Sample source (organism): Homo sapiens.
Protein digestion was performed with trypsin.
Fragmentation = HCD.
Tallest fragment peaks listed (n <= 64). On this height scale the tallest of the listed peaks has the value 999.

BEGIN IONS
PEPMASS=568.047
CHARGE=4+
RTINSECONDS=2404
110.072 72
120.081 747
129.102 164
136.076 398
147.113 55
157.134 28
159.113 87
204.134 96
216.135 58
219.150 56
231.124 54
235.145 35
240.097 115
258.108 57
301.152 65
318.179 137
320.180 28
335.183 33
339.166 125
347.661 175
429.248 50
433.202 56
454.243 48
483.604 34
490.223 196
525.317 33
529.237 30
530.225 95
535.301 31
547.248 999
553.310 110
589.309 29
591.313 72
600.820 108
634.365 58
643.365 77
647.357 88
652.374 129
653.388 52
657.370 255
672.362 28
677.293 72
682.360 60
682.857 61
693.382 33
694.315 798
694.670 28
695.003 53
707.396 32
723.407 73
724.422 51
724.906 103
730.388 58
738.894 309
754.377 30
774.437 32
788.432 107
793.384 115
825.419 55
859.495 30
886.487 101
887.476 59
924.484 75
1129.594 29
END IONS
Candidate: SKHTVVAYKDAIYVFGGDNGK (0.99)
Calculated mass: 2268.1539 Da | Intensity explained: 77% | Backbone bonds with an ion: 17 of 20 | From protein: Leucine-zipper-like transcriptional regulator 1 (LZTR1, Q8N653) | Location: 69-89 | Species: Homo sapiens
Annotation: 147.113 (y1) | 204.134 (y2) | 318.179 (y3) | 433.202 (y4) | 490.223 (y5) | 547.248 (y6) | 694.315 (y7) | 347.661 (y7++) | 793.384 (y8) | 216.135 (b2) | 454.243 (b4) | 553.310 (b5) | 652.374 (b6) | 723.407 (b7) | 886.487 (b8) | 1129.594 (b10) | 600.820 (b11++) | 657.370 (b12++) | 738.894 (b13++) | 788.432 (b14++) | 129.102 (y1-H2O) | 301.152 (y3-NH3) | 529.237 (y6-H2O) | 530.225 (y6-NH3) | 677.293 (y7-NH3) | 335.183 (b3-H2O) | 535.301 (b5-H2O) | 634.365 (b6-H2O) | 730.388 (b13-NH3++) | 525.317 (a5) | 110.072 (H immonium) | 120.081 (F immonium) | 136.076 (Y immonium)